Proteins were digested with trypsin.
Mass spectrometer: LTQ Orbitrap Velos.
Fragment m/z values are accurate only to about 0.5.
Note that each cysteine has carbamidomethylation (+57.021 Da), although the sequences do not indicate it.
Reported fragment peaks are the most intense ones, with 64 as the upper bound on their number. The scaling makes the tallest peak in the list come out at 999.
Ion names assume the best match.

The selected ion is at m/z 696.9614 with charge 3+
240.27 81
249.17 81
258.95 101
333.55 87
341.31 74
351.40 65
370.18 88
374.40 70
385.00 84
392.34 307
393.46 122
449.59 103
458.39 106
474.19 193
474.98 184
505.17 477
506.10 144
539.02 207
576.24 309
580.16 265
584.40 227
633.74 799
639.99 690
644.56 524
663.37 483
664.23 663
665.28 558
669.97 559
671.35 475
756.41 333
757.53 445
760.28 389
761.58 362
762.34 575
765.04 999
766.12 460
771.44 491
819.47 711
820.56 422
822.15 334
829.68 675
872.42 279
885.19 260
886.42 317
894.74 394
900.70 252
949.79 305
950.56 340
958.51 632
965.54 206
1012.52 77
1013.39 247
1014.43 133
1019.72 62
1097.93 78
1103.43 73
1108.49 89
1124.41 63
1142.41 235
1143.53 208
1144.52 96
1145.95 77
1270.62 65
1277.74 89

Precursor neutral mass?
With 1.00728 as the proton mass, (m/z − 1.00728) × 3 = 2087.862 Da.

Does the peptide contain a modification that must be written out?
Yes, record acetylation on the N-terminus.

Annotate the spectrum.
ion	m/z
y3 +CGR	392.34
y4 +L	505.17
y5 +A	576.24
y7 +EN	819.47
y8^2+ +K	474.19
y9^2+ +E	539.02
y11 +SN	1277.74
y13^2+ +HN	765.04
y14^2+ +E	829.68
y16^2+ +EE	958.51
b8	1013.39
b9 +E	1142.41
b10 +K	1270.62
b12^2+ +EN	757.53
b9-18	1124.41
y4 isotope	506.10
y7 isotope	820.56
b8 isotope	1014.43
b9 isotope	1143.53

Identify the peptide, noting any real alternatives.
[+42.0106]-MEEEHNSNEKENALCGR, probability 99%